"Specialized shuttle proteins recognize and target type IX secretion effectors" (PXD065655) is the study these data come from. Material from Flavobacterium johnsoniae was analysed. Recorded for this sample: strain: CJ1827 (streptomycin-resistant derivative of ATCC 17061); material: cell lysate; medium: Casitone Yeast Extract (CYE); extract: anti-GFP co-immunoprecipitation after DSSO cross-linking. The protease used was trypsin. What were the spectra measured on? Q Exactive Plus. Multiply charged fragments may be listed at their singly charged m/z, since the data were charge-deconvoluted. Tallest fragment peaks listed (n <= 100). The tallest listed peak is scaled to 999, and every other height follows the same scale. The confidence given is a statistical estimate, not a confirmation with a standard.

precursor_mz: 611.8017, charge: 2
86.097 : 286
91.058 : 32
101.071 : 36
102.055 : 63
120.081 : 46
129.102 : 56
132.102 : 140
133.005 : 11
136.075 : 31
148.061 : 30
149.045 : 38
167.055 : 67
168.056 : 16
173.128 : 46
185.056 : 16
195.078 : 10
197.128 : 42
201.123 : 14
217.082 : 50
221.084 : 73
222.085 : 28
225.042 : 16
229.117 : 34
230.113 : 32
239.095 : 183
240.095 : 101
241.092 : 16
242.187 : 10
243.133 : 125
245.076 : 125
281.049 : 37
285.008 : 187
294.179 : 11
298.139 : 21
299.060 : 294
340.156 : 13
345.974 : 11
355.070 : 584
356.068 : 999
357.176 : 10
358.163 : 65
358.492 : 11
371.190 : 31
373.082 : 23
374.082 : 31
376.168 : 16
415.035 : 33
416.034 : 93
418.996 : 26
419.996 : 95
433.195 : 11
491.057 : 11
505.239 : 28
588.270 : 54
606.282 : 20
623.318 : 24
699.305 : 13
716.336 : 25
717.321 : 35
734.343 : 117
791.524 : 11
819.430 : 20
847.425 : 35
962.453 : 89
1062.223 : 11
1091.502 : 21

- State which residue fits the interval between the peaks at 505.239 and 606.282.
  With a residue mass of 101.048, threonine (T) matches the gap of 101.043.

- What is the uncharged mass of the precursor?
  Taking the proton mass 1.00728 off the m/z and then multiplying by 2 gives 1221.589 Da.

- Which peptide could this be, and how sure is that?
  KNDFTQIDEL (confidence 0.99)

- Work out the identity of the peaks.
  imm(L/I) at 86.097 | imm(Q) at 101.071 | imm(E) at 102.055 | imm(F) at 120.081 | y1 at 132.102 | y2-H2O at 243.133 | b3-H2O at 340.156 | int. QID at 357.176 | y3-H2O at 358.163 | y3 at 376.168 | b4 at 505.239 | b5-H2O at 588.270 | b5 at 606.282 | b6-H2O at 716.336 | b6-NH3 at 717.321 | b6 at 734.343 | a7 at 819.430 | b7 at 847.425 | b8 at 962.453 | b9 at 1091.502